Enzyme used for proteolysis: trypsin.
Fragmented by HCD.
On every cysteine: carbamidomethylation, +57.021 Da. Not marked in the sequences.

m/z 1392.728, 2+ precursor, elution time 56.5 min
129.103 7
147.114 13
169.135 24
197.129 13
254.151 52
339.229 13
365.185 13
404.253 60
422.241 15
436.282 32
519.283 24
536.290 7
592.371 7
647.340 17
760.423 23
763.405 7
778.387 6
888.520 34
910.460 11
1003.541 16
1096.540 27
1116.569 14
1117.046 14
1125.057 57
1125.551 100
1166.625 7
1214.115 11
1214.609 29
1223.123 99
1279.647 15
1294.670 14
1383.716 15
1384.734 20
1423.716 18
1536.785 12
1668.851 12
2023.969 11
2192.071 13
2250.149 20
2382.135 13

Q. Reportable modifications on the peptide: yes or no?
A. Nope.

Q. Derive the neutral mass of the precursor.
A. Applying (m/z − 1.00728) × 2 yields 2783.441 Da.

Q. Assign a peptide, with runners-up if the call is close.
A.
- LILPVGPAGGNQMLEQYDKLQDGSIK (confidence 90%)

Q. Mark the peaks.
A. y1-H2O = 129.103, y1 = 147.114, internal PV-CO = 169.135, internal PV = 197.129, internal PVG = 254.151, y4 = 404.253, internal PVGPA = 422.241, y5 = 519.283, y6 = 647.340, y7 = 760.423, y8 = 888.520, y9 = 1003.541, y20++ = 1096.540, y21++ = 1125.057, y21++ 13C = 1125.551, y10 = 1166.625, y23-H2O++ = 1214.115, y23-NH3++ = 1214.609, y23++ = 1223.123, y24++ = 1279.647, y11 = 1294.670, precursor-H2O++ = 1383.716, y12 = 1423.716, y13 = 1536.785, y18 = 2023.969, y20 = 2192.071

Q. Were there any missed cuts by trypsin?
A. It contains 1, located after K19.

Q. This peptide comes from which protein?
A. Protein-L-isoaspartate(D-aspartate) O-methyltransferase (PCMT1, P22061), residues 179 to 204.

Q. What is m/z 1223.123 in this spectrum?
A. That peak, m/z 1223.123, is y23++: the last 23 residues (PVGPAGGNQMLEQYDKLQDGSIK), charge 2+.

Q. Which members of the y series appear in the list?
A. y1, y4, y5, y6, y7, y8, y9, y10, y11, y12, y13, y18, y20, y21, y23 and y24.